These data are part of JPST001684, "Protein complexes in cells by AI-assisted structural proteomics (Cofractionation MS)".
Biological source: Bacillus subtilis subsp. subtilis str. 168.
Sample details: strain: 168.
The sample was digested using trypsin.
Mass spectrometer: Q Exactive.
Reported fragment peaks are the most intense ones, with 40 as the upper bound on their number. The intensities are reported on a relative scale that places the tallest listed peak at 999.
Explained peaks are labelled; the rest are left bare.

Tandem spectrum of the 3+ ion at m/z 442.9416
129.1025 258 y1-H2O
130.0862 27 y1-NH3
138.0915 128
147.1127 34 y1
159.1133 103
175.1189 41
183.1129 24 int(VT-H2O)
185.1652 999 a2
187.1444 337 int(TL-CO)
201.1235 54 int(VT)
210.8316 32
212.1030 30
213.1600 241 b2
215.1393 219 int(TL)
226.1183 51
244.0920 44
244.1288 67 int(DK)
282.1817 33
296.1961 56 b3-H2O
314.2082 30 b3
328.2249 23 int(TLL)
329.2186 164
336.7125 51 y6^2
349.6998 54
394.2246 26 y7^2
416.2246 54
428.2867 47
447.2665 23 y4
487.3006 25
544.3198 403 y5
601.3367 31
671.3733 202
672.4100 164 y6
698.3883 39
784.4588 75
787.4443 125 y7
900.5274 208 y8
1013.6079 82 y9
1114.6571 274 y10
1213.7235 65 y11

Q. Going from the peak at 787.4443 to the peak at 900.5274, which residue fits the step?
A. Between the peaks lies a gap of 113.0831, matching leucine or isoleucine (L/I), for which the residue mass is 113.0841.

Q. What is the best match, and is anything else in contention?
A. IVTLLDKPSGRK
Match probability: 0.99

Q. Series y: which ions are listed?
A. y1, y4, y5, y6, y7, y8, y9, y10 and y11.